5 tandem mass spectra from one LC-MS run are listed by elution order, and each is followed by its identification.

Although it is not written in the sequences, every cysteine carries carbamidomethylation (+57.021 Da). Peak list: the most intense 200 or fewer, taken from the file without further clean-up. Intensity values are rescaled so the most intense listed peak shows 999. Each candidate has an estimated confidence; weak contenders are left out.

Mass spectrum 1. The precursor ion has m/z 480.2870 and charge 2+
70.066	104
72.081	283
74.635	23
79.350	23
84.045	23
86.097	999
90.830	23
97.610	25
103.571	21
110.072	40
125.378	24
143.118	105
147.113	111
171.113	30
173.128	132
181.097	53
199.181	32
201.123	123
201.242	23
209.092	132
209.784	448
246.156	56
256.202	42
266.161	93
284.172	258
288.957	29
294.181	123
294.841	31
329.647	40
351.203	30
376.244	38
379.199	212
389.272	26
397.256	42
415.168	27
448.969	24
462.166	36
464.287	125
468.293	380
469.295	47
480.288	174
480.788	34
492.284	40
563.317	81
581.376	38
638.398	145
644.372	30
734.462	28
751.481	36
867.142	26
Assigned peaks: 86.10 = immonium L/I, 468.29 = y4, 284.17 = y2, 379.20 = b4, 480.29 = prec++, 638.40 = y6, 209.09 = b2, 464.29 = a5, 294.18 = a3, 147.11 = y1, 143.12 = internal LG-CO, 70.07 = immonium P, 266.16 = y2-H2O, 563.32 = b6, 181.10 = a2, 469.30 = y4 isotope, 397.26 = y3, 110.07 = immonium H, 492.28 = b5, 581.38 = y5, 376.24 = y7++, 751.48 = y7, 480.79 = prec++ isotope, 351.20 = a4, 171.11 = internal LG, 734.46 = y7-NH3, 84.05 = a1
Match: [-17.0265]-QPLGIAIHK
Assignment confidence: near certain
Calculated monoisotopic mass: 958.5600 Da
Mass error: -0.6 ppm
From protein: Ssr2554 protein (ssr2554, P73961)
Protein's organism: Synechocystis sp.

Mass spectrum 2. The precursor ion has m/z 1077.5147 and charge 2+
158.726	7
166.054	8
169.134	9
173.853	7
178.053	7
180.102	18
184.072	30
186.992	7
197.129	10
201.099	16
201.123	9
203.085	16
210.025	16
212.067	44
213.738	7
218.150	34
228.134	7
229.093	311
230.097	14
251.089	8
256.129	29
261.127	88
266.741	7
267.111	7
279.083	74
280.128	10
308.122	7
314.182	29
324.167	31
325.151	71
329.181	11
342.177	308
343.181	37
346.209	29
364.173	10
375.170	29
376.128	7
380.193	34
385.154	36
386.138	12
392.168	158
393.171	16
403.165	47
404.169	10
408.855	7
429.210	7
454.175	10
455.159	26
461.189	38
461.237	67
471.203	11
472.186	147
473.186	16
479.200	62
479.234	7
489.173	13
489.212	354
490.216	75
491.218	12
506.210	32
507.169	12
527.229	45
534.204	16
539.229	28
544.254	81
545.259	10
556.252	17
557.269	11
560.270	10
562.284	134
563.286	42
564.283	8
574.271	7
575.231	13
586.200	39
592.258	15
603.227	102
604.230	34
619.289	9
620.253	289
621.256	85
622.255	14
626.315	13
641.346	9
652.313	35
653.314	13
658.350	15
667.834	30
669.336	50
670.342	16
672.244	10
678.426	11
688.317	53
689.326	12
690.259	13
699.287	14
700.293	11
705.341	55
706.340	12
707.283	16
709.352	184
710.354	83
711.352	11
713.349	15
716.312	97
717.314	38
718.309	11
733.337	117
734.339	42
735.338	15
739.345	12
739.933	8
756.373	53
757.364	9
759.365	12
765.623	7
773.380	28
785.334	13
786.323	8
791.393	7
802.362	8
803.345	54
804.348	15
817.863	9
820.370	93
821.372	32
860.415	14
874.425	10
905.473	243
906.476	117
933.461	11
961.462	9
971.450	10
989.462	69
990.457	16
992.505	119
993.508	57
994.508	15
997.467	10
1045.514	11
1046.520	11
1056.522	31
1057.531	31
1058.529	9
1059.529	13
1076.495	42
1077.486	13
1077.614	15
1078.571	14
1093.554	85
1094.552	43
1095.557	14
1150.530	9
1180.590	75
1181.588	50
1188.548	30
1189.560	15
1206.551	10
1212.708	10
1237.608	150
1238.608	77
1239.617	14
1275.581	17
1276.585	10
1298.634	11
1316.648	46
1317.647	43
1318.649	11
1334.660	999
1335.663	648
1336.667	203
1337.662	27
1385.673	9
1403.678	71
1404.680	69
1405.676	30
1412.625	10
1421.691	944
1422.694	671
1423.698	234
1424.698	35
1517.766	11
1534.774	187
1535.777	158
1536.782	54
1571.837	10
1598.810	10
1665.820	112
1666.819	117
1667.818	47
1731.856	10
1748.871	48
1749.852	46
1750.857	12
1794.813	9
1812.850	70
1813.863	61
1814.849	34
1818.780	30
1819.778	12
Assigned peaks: 1334.66 = y13, 1421.69 = y14, 1422.69 = y14 isotope, 1335.66 = y13 isotope, 489.21 = b4, 229.09 = b2, 342.18 = b3, 620.25 = b5, 905.47 = y8, 1423.70 = y14 2nd isotope, 1336.67 = y13 2nd isotope, 1534.77 = y15, 709.35 = y6, 1535.78 = y15 isotope, 392.17 = internal IM[+15.9949]M, 1237.61 = y12, 472.19 = b4-NH3, 562.28 = y5, 992.51 = y9, 733.34 = b6, 906.48 = y8 isotope, 1666.82 = y16 isotope, 1665.82 = y16, 603.23 = b5-NH3, 716.31 = b6-NH3, 820.37 = b7, 261.13 = internal IM[+15.9949], 621.26 = b5 isotope, 1093.55 = y10, 710.35 = y6 isotope, 1238.61 = y12 isotope, 490.22 = b4 isotope, 1180.59 = y11, 279.08 = internal M[+15.9949]M, 325.15 = b3-NH3, 1403.68 = y14-H2O, 1812.85 = y17, 1404.68 = y14-H2O isotope, 461.24 = y4, 479.20 = internal M[+15.9949]MIS, 1813.86 = y17 isotope, 993.51 = y9 isotope, 705.34 = a6, 803.35 = b7-NH3, 1536.78 = y15 2nd isotope, 756.37 = b7-CH4SO, 669.34 = b6-CH4SO, 1181.59 = y11 isotope, 1667.82 = y16 2nd isotope, 1316.65 = y13-H2O, 212.07 = b2-NH3, 1094.55 = y10 isotope, 1317.65 = y13-H2O isotope, 563.29 = y5 isotope, 734.34 = b6 isotope, 717.31 = b6-NH3 isotope, 343.18 = b3 isotope, 1424.70 = y14 3rd isotope, 218.15 = y2, 604.23 = b5-NH3 isotope, 506.21 = internal NIM[+15.9949]M, 821.37 = b7 isotope, 324.17 = b3-H2O, 667.83 = y13++, 1405.68 = y14-H2O 2nd isotope, 375.17 = internal NIM[+15.9949], 346.21 = y3, 314.18 = a3, 1337.66 = y13 3rd isotope, 556.25 = b5-CH4SO, 670.34 = b6-CH4SO isotope, 201.10 = a2, 393.17 = internal IM[+15.9949]M isotope, 473.19 = b4-NH3 isotope, 592.26 = a5, 735.34 = b6 2nd isotope, 994.51 = y9 2nd isotope, 804.35 = b7-NH3 isotope, 1095.56 = y10 2nd isotope, 230.10 = b2 isotope, 1239.62 = y12 2nd isotope, 622.26 = b5 2nd isotope, 706.34 = a6 isotope, 491.22 = b4 2nd isotope, 471.20 = b4-H2O, 1045.51 = prec-CH4SO++, 711.35 = y6 2nd isotope, 1318.65 = y13-H2O 2nd isotope, 329.18 = y3-NH3, 197.13 = internal PV, 560.27 = internal PVFTD, 169.13 = internal PV-CO, 201.12 = y2-NH3, 802.36 = b7-H2O, 251.09 = internal M[+15.9949]M-CO, 791.39 = y7-NH3, 228.13 = internal NI
Match: NNIM[+15.9949]MISPGSTSPVFTDQAK
Assignment confidence: near certain
Calculated monoisotopic mass: 2153.0133 Da
Mass error: +0.7 ppm
From protein: Periplasmic binding protein of ABC transporter for natural amino acids (natB, Q55387)
Protein's organism: Synechocystis sp.

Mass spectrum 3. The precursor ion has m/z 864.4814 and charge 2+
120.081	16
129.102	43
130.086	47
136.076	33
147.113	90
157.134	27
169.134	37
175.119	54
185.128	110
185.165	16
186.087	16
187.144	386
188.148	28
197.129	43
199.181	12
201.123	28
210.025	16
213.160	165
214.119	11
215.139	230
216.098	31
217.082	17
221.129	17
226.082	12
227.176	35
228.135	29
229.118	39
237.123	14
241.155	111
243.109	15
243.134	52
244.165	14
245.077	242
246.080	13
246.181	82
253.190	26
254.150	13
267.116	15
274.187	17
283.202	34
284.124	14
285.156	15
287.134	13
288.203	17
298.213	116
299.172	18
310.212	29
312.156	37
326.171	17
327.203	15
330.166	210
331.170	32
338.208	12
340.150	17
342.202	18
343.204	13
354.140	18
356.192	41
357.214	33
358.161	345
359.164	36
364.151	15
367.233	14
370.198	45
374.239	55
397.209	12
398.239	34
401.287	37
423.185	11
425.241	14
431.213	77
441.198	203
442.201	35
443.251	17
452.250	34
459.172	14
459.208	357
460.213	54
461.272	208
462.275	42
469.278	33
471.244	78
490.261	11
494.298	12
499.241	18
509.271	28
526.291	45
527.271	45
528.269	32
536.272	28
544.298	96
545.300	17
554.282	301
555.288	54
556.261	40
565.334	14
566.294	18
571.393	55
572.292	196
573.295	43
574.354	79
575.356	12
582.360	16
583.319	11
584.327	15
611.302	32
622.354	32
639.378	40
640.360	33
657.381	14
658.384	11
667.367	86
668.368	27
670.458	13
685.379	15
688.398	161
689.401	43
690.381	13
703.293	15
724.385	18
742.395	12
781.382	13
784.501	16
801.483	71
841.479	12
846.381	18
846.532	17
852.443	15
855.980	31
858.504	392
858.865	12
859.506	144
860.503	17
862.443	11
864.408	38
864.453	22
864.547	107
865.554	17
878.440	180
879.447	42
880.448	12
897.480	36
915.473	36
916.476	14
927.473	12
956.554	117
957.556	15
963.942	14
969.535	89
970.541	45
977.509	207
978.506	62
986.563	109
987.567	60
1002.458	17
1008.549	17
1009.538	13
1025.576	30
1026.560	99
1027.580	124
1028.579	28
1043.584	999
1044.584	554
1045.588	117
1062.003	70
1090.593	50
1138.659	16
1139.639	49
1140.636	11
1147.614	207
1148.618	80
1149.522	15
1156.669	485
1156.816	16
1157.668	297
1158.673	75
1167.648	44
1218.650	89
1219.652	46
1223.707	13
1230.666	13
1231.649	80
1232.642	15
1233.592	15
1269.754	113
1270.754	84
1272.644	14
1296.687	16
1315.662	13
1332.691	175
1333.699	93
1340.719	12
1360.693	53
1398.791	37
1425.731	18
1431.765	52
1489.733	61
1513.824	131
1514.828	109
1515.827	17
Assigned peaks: 1043.58 = y10, 1044.58 = y10 isotope, 1156.67 = y11, 858.50 = y8, 187.14 = a2, 459.21 = b4, 358.16 = internal IDE, 554.28 = b5-H2O, 1157.67 = y11 isotope, 245.08 = internal DE, 215.14 = b2, 330.17 = b3, 461.27 = y4, 441.20 = b4-H2O, 572.29 = b5, 688.40 = y6, 859.51 = y8 isotope, 1513.82 = y14, 1045.59 = y10 2nd isotope, 1269.75 = y12, 1514.83 = y14 isotope, 986.56 = y9, 1026.56 = y10-NH3, 544.30 = a5, 147.11 = y1, 969.54 = y9-NH3, 667.37 = b6-H2O, 1270.75 = y12 isotope, 246.18 = y2, 574.35 = y5, 471.24 = internal IDEL, 431.21 = a4, 1158.67 = y11 2nd isotope, 801.48 = y7, 987.57 = y9 isotope, 374.24 = y3, 555.29 = b5-H2O isotope, 460.21 = b4 isotope, 243.13 = internal EL, 1139.64 = y11-NH3, 130.09 = y1-NH3, 970.54 = y9-NH3 isotope, 573.30 = b5 isotope, 129.10 = y1-H2O, 689.40 = y6 isotope, 197.13 = b2-H2O, 462.28 = y4 isotope, 356.19 = internal LGQG, 229.12 = internal ID, 312.16 = b3-H2O, 1398.79 = y13, 359.16 = internal IDE isotope, 227.18 = internal LL, 442.20 = b4-H2O isotope, 398.24 = internal GLNL, 357.21 = y3-NH3, 331.17 = b3 isotope, 216.10 = internal SQ, 1025.58 = y10-H2O, 228.14 = internal LN, 188.15 = a2 isotope, 201.12 = internal LS, 668.37 = b6-H2O isotope, 299.17 = internal LGQ, 724.39 = b7-H2O, 545.30 = a5 isotope, 1515.83 = y14 2nd isotope, 217.08 = internal DE-CO, 340.15 = internal IDE-H2O, 860.50 = y8 2nd isotope, 186.09 = internal GQ, 1138.66 = y11-H2O, 285.16 = internal GLN, 852.44 = b8-H2O, 243.11 = internal GQG, 685.38 = b6, 657.38 = a6, 246.08 = internal DE isotope, 575.36 = y5 isotope, 199.18 = internal LL-CO, 927.47 = b9, 742.40 = b7, 841.48 = y8-NH3, 658.38 = a6 isotope, 1140.64 = y11-NH3 isotope
Match: TIDELLGQGLNLSQVK
Assignment confidence: near certain
Calculated monoisotopic mass: 1726.9465 Da
Mass error: +1.0 ppm
From protein: Sll1961 protein (sll1961, P73804)
Protein's organism: Synechocystis sp.
Further peaks fit a co-eluting peptide: IALVNAGIVGMTVSEVR, 2+, precursor 864.99. Ions: 175.12 = y1, 185.13 = b2, 274.19 = y2, 298.21 = b3, 490.26 = y4, 582.36 = b6, 639.38 = b7, 690.38 = y6, 878.44 = y8, 977.51 = y9, 1090.59 = y10, 1147.61 = y11, 1218.65 = y12, 1332.69 = y13, 1431.77 = y14

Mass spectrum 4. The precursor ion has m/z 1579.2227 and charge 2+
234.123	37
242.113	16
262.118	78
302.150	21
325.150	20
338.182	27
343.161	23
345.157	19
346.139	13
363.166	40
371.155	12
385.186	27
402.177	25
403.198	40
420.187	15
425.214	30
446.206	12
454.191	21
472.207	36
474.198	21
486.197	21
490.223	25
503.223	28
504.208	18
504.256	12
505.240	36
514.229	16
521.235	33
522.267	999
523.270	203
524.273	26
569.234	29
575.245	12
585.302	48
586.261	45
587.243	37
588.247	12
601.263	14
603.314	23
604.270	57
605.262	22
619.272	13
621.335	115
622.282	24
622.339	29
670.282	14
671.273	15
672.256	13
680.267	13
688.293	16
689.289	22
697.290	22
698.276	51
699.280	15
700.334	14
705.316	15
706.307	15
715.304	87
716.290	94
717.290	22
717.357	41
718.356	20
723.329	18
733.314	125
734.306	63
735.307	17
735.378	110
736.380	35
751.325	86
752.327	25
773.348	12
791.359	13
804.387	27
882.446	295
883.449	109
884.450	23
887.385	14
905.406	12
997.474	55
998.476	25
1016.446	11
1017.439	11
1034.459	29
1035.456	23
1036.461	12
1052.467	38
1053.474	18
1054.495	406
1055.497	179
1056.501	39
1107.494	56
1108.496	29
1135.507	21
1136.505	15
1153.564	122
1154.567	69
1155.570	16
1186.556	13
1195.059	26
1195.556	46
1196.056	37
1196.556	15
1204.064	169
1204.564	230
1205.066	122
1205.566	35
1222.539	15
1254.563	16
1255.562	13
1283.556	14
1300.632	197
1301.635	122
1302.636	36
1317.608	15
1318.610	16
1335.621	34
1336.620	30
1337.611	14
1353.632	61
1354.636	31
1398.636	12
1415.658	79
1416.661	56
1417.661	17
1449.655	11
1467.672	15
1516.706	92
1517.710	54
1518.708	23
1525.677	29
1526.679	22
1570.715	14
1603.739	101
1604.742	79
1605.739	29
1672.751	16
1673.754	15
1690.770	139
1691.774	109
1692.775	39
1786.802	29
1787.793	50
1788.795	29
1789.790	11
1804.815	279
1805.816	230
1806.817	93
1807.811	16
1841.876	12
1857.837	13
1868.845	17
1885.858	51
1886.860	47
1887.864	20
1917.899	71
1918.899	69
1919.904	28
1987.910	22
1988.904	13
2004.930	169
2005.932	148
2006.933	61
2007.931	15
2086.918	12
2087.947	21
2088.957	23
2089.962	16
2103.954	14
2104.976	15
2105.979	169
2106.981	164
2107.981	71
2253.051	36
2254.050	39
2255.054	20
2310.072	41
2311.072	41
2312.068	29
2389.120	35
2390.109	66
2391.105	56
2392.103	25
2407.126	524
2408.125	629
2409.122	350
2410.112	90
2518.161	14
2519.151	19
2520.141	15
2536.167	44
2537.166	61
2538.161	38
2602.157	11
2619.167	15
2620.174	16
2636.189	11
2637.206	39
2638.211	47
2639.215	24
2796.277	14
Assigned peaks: 522.27 = y4, 2408.13 = y22 isotope, 2407.13 = y22, 1054.50 = y9, 2409.12 = y22 2nd isotope, 882.45 = y7, 1804.82 = y16, 1204.56 = y22++ isotope, 1805.82 = y16 isotope, 523.27 = y4 isotope, 1300.63 = y11, 1055.50 = y9 isotope, 2105.98 = y19, 2004.93 = y18, 1204.06 = y22++, 2106.98 = y19 isotope, 2005.93 = y18 isotope, 1690.77 = y15, 733.31 = b7-H2O, 1153.56 = y10, 1205.07 = y22++ 2nd isotope, 1301.64 = y11 isotope, 621.34 = y5, 735.38 = y6, 883.45 = y7 isotope, 1691.77 = y15 isotope, 1603.74 = y14, 1806.82 = y16 2nd isotope, 1516.71 = y13, 2410.11 = y22 3rd isotope, 751.33 = b7, 1604.74 = y14 isotope, 1415.66 = y12, 262.12 = b2, 1917.90 = y17, 2107.98 = y19 2nd isotope, 1918.90 = y17 isotope, 1154.57 = y10 isotope, 2390.11 = y22-NH3, 734.31 = b7-NH3, 1353.63 = b13, 2006.93 = y18 2nd isotope, 2537.17 = y23 isotope, 604.27 = b6-H2O, 2391.11 = y22-NH3 isotope, 1416.66 = y12 isotope, 997.47 = y8, 1517.71 = y13 isotope, 1787.79 = y16-NH3, 2638.21 = y24 isotope, 1195.56 = y22-NH3++, 2536.17 = y23, 2310.07 = y21, 2311.07 = y21 isotope, 363.17 = b3, 403.20 = internal PGFT, 1056.50 = y9 2nd isotope, 2637.21 = y24, 2254.05 = y20 isotope, 1692.78 = y15 2nd isotope, 2538.16 = y23 2nd isotope, 1052.47 = b10, 234.12 = a2, 1196.06 = y22-NH3++ isotope, 2253.05 = y20, 505.24 = y4-NH3, 1302.64 = y11 2nd isotope, 2389.12 = y22-H2O, 736.38 = y6 isotope, 1205.57 = y22++ 3rd isotope, 1335.62 = b13-H2O, 521.24 = b5, 1354.64 = b13 isotope, 425.21 = y3, 1336.62 = b13-H2O isotope, 1786.80 = y16-H2O, 1788.80 = y16-NH3 isotope, 1034.46 = b10-H2O, 2312.07 = y21 2nd isotope, 622.34 = y5 isotope, 1605.74 = y14 2nd isotope, 503.22 = b5-H2O, 1919.90 = y17 2nd isotope, 338.18 = y2, 1195.06 = y22-H2O++, 524.27 = y4 2nd isotope, 2392.10 = y22-NH3 2nd isotope, 998.48 = y8 isotope, 402.18 = b4-H2O, 752.33 = b7 isotope, 2639.22 = y24 2nd isotope, 622.28 = b6, 1035.46 = b10-H2O isotope, 884.45 = y7 2nd isotope, 603.31 = internal PGFTSI, 1518.71 = y13 2nd isotope, 1987.91 = y18-NH3, 605.26 = b6-NH3, 302.15 = internal PGF, 1135.51 = b11-H2O, 2255.05 = y20 2nd isotope, 2519.15 = y23-H2O isotope, 345.16 = b3-H2O, 1053.47 = b10 isotope, 723.33 = a7, 504.21 = b5-NH3, 1417.66 = y12 2nd isotope, 735.31 = b7-NH3 isotope, 1807.81 = y16 3rd isotope, 1672.75 = y15-H2O, 2620.17 = b25-NH3 isotope, 1155.57 = y10 2nd isotope, 1196.56 = y22-NH3++ 2nd isotope, 1222.54 = b12-H2O, 1467.67 = b14, 1136.51 = b11-H2O isotope, 2619.17 = b25-NH3, 2520.14 = y23-H2O 2nd isotope, 420.19 = b4, 2007.93 = y18 3rd isotope, 1673.75 = y15-H2O isotope, 1570.72 = prec-NH3++, 2103.95 = b20, 887.39 = b9-H2O, 2518.16 = y23-H2O, 1988.90 = y18-NH3 isotope, 346.14 = b3-NH3, 905.41 = b9, 2086.92 = b20-NH3, 1398.64 = y12-NH3, 1036.46 = b10-H2O 2nd isotope, 504.26 = y4-H2O, 1449.66 = b14-H2O, 2636.19 = b25, 1789.79 = y16-NH3 2nd isotope
Match: NFTGTTEPGFTSINSSTDFVGDFNVPSYR
Assignment confidence: near certain
Calculated monoisotopic mass: 3156.4312 Da
Mass error: -0.1 ppm
From protein: Photosystem II extrinsic protein O (psbO, P10549)
Protein's organism: Synechocystis sp.

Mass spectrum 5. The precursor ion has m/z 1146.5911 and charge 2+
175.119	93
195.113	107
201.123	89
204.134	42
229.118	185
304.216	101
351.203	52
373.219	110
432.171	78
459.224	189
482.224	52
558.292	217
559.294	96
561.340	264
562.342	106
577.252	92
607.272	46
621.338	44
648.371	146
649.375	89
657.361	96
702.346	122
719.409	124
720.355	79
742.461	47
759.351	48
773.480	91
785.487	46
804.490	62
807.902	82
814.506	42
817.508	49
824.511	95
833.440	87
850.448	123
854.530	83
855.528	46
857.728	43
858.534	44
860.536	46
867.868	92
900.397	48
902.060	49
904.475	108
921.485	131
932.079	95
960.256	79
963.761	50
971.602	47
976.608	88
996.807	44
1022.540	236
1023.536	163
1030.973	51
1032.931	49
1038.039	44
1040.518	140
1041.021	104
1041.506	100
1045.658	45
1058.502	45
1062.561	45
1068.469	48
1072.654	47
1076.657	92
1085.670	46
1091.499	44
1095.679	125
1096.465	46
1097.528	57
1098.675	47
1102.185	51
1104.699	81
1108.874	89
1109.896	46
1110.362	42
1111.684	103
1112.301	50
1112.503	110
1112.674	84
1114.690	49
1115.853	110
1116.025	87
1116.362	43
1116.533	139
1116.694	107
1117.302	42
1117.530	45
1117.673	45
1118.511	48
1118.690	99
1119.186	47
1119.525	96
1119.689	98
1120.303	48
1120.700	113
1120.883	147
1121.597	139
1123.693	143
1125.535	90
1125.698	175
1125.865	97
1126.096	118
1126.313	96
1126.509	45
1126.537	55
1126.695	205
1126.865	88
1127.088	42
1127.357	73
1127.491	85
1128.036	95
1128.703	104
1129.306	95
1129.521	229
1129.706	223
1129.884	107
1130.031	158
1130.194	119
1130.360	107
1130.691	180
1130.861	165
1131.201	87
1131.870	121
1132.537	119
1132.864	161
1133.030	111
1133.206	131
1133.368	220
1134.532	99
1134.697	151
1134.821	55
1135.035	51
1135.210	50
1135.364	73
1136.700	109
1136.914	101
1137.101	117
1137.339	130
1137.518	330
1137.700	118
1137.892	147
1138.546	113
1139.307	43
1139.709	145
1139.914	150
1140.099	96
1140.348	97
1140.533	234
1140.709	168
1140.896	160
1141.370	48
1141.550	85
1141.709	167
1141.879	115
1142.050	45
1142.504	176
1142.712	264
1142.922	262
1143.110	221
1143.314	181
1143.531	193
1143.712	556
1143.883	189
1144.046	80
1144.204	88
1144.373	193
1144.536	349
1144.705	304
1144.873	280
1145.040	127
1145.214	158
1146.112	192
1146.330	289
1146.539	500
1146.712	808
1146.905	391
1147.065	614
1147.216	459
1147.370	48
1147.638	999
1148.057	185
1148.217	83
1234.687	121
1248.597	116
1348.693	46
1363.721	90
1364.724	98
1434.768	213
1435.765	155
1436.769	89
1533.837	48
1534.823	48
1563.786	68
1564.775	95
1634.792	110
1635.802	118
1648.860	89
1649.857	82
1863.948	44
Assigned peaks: 561.34 = y5, 1022.54 = y10, 1434.77 = y14, 229.12 = b2, 1023.54 = y10 isotope, 1435.77 = y14 isotope, 648.37 = y6, 1121.60 = y11, 921.49 = y9, 719.41 = y7, 850.45 = y8, 1234.69 = y12, 562.34 = y5 isotope, 1364.72 = y13 isotope, 1363.72 = y13, 1648.86 = y16, 649.38 = y6 isotope, 1436.77 = y14 2nd isotope, 201.12 = a2, 1649.86 = y16 isotope, 351.20 = y3, 1533.84 = y15, 759.35 = b7, 1058.50 = b10, 1863.95 = y18, 204.13 = y2
Match: VEVTSQDVAELVTAMASPLFGK
Assignment confidence: very likely
Calculated monoisotopic mass: 2291.1719 Da
Mass error: -1.9 ppm
From protein: Short-chain alcohol dehydrogenase family (slr1208, P73359)
Protein's organism: Synechocystis sp.

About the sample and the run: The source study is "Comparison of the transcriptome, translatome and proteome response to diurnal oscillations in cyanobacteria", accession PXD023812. organism=Synechocystis sp. PCC 6803 substr. GT-I. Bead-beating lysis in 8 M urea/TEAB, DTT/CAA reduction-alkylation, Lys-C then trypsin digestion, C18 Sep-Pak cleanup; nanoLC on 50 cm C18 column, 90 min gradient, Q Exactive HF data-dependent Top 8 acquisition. The sample: strain: PCC 6803 substrain GT-I; material: cells; medium: BG-11; setting: turbidostat photobioreactor, artificial day-night light regime, 7% CO2. Peptides were produced with trypsin as the protease. Recorded with HCD fragmentation (instrument: Q Exactive HF).